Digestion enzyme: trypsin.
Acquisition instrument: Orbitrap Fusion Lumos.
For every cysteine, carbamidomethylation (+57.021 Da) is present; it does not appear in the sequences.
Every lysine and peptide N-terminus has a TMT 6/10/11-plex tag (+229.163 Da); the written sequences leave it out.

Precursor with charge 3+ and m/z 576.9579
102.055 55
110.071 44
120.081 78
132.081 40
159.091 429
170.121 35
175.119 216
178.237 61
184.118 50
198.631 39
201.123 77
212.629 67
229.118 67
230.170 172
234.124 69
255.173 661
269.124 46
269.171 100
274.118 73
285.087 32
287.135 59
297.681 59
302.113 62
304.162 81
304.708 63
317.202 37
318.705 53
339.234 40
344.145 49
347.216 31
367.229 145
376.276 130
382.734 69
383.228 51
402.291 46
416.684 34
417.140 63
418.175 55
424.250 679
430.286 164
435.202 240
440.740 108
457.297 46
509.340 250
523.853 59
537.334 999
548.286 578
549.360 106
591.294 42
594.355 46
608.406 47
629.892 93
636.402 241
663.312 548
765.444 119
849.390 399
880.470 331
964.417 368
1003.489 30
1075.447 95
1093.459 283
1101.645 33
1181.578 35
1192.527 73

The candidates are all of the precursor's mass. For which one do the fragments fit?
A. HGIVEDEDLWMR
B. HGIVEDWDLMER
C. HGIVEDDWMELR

It is B, HGIVEDWDLMER. Number of matched b and y ions: 17 for A, 23 for B and 20 for C.

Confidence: 99%
Explained peaks: y1 +R at 175.119; y2 +E at 304.162; y3 +M at 435.202; y4 +L at 548.286; y5 +D at 663.312; y6 +W at 849.390; y7 +D at 964.417; y8 +E at 1093.459; y9 +V at 1192.527; b1 +H at 367.229; b1^2+ at 184.118; b2 +G at 424.250; b2^2+ at 212.629; b3 +I at 537.334; b3^2+ at 269.171; b4 +V at 636.402; b4^2+ at 318.705; b5 +E at 765.444; b5^2+ at 383.228; b6 +D at 880.470; b6^2+ at 440.740; b8 +WD at 1181.578; b8^2+ at 591.294; y2-17 at 287.135; y3-17 at 418.175; y6-17^2+ at 416.684; y8-18 at 1075.447; a1 at 339.234; a3 at 509.340; a4 at 608.406; int. VE-28 at 201.123; int. VE at 229.118; int. DW-28 at 274.118; int. DW at 302.113; int. VED at 344.145; int. DWD at 417.140; immonium E at 102.055; immonium H at 110.071; immonium W at 159.091; intact tag at 230.170